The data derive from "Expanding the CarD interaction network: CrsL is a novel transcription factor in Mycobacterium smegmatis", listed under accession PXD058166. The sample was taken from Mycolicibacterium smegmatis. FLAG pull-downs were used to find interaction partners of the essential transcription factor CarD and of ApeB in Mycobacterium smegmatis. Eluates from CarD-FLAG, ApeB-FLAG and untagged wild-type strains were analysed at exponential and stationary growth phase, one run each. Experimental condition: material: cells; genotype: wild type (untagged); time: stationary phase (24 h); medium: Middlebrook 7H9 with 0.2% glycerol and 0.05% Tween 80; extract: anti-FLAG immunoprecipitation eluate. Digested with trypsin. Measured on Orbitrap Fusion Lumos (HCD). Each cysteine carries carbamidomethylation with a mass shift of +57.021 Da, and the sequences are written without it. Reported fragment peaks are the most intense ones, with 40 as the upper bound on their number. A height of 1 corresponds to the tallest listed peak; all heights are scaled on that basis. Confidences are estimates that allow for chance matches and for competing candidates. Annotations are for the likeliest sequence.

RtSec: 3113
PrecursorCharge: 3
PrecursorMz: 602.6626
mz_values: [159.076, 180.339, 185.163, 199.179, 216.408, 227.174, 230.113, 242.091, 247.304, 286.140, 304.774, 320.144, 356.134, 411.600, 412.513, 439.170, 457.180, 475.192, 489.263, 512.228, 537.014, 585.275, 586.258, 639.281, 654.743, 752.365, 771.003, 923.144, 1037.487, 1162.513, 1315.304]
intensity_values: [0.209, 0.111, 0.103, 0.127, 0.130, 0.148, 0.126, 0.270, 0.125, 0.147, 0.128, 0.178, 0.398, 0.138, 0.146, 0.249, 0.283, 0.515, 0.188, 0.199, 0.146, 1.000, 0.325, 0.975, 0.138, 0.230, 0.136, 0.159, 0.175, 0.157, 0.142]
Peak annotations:
639.281  y5
320.144  y5^2
752.365  y6 +I
1037.487  y9 +EGV
159.076  b2 +TG
230.113  b3 +A
286.140  internal VEG
Likeliest peptide: TGATLLLVEGVIPDHDR - 90%
Calculated mass: 1804.9683 Da; Mass error: -1.3 ppm; Matched intensity: 27%; Bond coverage: 5 of 16; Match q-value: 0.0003; Measured neutral mass: 1804.966 Da; Order not fixed by the main ion series: T1-G2, T4-V8, E9-V11, P13-R17